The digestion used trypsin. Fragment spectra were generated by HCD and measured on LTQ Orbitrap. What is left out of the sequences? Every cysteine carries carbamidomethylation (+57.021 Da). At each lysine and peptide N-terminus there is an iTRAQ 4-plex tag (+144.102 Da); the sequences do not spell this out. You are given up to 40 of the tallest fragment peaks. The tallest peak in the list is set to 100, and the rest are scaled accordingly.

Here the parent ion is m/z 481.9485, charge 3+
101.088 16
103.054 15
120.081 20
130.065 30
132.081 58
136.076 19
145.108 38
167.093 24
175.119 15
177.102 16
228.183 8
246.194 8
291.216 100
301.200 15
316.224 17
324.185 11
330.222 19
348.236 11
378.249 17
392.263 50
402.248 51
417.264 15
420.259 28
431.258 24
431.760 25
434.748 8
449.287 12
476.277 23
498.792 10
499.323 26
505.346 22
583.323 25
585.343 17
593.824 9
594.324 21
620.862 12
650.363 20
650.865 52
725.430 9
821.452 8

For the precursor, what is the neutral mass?
Mass (neutral) 1442.824 Da, computed as (m/z − 1.00728) × 3.

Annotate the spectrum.
Y immonium 136.076 | whole tag 145.108 | y1 291.216 | b3^2 330.222 | y2-18 402.248 | y2 420.259 | b4^2 431.258 | b4^2 isotope 431.760 | y3 583.323 | y6^2 593.824

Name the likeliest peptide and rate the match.
IKEW[Oxidation]YEK
How sure: fairly high

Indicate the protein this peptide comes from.
Keratin, type I cytoskeletal 10 (KRT10, P13645), residues 178 to 184.